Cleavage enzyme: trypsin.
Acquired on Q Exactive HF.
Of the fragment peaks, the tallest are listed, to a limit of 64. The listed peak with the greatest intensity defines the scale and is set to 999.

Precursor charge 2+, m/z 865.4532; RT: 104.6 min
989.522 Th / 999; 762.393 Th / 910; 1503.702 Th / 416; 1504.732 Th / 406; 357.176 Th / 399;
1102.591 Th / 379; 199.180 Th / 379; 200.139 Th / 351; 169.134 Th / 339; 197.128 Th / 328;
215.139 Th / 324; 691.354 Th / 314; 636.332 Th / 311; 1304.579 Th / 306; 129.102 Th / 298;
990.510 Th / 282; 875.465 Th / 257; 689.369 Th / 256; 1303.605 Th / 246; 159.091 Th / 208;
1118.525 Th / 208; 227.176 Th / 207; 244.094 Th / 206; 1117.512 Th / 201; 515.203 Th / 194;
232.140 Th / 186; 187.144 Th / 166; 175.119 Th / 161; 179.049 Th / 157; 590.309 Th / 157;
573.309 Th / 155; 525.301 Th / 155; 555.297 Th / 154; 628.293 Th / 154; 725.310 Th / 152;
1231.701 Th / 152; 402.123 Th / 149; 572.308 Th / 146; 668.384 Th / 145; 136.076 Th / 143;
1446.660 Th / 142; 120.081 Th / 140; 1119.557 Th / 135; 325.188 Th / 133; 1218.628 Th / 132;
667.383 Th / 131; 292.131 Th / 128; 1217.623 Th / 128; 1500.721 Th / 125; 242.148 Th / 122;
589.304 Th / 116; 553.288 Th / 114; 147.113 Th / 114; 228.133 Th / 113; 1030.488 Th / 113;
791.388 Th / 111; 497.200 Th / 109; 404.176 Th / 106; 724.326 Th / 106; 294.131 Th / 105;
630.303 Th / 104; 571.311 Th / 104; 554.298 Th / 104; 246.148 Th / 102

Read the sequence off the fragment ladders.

The 2+ precursor at m/z 865.4532 corresponds to a neutral mass of 1728.892 Da.

Reading the y ions from the C-terminus, with water plus a proton (19.018) as the start:
y1 175.119: +156.101 = R
y2 232.140: +57.021 = G
y(n) 590.309: +358.169 = a gap (residues unknown)
y(n) 691.354: +101.045 = T
y(n) 762.393: +71.039 = A
y(n) 875.465: +113.072 = L/I
y(n) 989.522: +114.057 = N
y(n) 1102.591: +113.069 = L/I
y(n) 1217.623: +115.032 = D
y(n) 1503.702: +286.079 = a gap (residues unknown)
What remains between the final y ion and the whole peptide (MH+)? 226.20 = a gap (residues unknown)

Starting from a proton (1.007), the b series reads from the N-terminus:
b2 227.176: +226.169 = maybe L/I + L/I
b(n) 628.293: +401.117 = a gap (residues unknown)

Combined: <226.169><286.079>DLNLAT<358.169>GR. These steps give only the mass of each gap. L stands for leucine or isoleucine, which have the same mass.

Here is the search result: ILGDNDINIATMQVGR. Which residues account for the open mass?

226.169: IL, 226.168 by calculation
286.079: GDN, 286.091 by calculation
358.169: MQV, 358.167 by calculation
Its calculated mass is 1728.883 Da, and the precursor gives 1728.892.

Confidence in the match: high, 99%
Peak annotations: 175.12: y1 | 232.14: y2 | 590.31: y5 | 691.35: y6 | 762.39: y7 | 875.47: y8 | 989.52: y9 | 1102.59: y10 | 1217.62: y11 | 1503.70: y14 | 227.18: b2 | 628.29: b6 | 199.18: a2 | 402.12: int. GDND | 1218.63: y11 M+1